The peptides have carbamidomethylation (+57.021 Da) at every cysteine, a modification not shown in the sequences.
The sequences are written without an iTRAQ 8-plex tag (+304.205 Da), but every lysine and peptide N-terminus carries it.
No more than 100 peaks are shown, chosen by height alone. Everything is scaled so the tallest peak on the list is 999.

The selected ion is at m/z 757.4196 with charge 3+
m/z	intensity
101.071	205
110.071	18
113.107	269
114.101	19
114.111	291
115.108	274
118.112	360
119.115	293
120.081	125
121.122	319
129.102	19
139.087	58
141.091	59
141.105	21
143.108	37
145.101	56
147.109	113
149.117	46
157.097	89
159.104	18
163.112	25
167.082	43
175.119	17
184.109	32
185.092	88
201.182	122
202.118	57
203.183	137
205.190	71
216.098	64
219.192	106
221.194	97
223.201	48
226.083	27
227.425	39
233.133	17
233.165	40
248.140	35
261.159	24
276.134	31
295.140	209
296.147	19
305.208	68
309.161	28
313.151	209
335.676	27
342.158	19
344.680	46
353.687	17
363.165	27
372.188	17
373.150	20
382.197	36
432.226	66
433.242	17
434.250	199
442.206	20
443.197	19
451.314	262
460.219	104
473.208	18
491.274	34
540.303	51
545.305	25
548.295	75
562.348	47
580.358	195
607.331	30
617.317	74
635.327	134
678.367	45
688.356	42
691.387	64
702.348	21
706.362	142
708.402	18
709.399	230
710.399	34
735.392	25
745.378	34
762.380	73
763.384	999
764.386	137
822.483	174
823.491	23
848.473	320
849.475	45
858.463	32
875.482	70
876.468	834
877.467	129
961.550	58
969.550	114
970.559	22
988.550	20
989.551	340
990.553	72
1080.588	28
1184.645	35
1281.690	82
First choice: EGGSAGLIPSQFLEEK 0.99
Modifications: only the fixed ones; Formula: C87[13C]14H164N24[15N]2O32; Mass error: -2.0 ppm; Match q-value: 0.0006; Measured neutral mass: 2269.237 Da; Order not fixed by the main ion series: S10-Q11
Fragment assignments: Q immonium 101.071, reporter ion 113.107, reporter ion 114.111, reporter ion 115.108, reporter ion 118.112, reporter ion 119.115, reporter ion 121.122, internal PS-CO 157.097, internal PS-H2O 167.082, internal PS 185.092, internal SQ 216.098, internal FL-CO 233.165, internal QF-CO 248.140, internal FL 261.159, internal QF 276.134, internal PSQ-H2O 295.140, internal PSQ 313.151, internal SQF 363.165, b1 434.250, y1 451.314, internal PSQF 460.219, b2 491.274, y6-H2O²⁺ 540.303, b3 548.295, y2-H2O 562.348, y2 580.358, a4 607.331, b4-H2O 617.317, b4 635.327, a5 678.367, b5-H2O 688.356, y3-H2O 691.387, b5 706.362, y3 709.399, y3 13C 710.399, a6 735.392, b6-H2O 745.378, b6 763.384, b6 13C 764.386, y4 822.483, y4 13C 823.491, a7 848.473, a7 13C 849.475, b7-H2O 858.463, b7 876.468, b7 13C 877.467, a8 961.550, y5 969.550, y5 13C 970.559, b8 989.551, b8 13C 990.553, y6-NH3 1080.588, y7 1184.645, y8 1281.690

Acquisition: Species sampled: Capra hircus. Experimental condition: strain: Anhui white goat; material: ovary; itraq mix: prepubertal and pubertal ovaries. The protease here was trypsin. Mass spectrometer used: Q Exactive HF.